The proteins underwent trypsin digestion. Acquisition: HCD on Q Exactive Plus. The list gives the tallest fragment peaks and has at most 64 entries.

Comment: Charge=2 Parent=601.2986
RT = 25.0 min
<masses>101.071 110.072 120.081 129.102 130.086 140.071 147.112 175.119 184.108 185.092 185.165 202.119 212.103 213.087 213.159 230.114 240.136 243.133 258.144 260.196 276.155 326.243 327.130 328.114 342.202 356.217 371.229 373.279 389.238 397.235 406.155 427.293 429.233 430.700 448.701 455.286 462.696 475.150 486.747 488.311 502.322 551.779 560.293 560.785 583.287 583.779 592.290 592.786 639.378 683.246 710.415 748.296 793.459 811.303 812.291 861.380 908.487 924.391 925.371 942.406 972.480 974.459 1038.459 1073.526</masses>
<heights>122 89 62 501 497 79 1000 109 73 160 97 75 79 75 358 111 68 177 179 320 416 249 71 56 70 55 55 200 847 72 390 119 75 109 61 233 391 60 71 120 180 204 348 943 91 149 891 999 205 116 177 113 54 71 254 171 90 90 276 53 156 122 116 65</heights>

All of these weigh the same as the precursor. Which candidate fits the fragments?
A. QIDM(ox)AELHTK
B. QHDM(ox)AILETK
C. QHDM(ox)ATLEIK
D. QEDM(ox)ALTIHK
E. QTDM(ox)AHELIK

E, namely QTDM(ox)AHELIK. Count the b and y ions that match: 2 for A, 2 for B, 6 for C, 2 for D and 12 for E.

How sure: very strong, 99%
Fragment assignments:
147.112  y1
260.196  y2
373.279  y3
502.322  y4
639.378  y5
710.415  y6
429.233  y7 2+
972.480  y8
486.747  y8 2+
1073.526  y9
230.114  b2
942.406  b8
129.102  y1-H2O
130.086  y1-NH3
793.459  y7-CH4SO
908.487  y8-CH4SO
212.103  b2-H2O
213.087  b2-NH3
327.130  b3-H2O
328.114  b3-NH3
475.150  b4-NH3
683.246  b6-NH3
811.303  b7-H2O
812.291  b7-NH3
406.155  b7-H2O 2+
924.391  b8-H2O
925.371  b8-NH3
462.696  b8-H2O 2+
1038.459  b9-NH3
101.071  a1
202.119  a2
592.290  precursor-H2O 2+
592.786  precursor-NH3 2+
243.133  internal EL
356.217  internal ELI
110.072  H immonium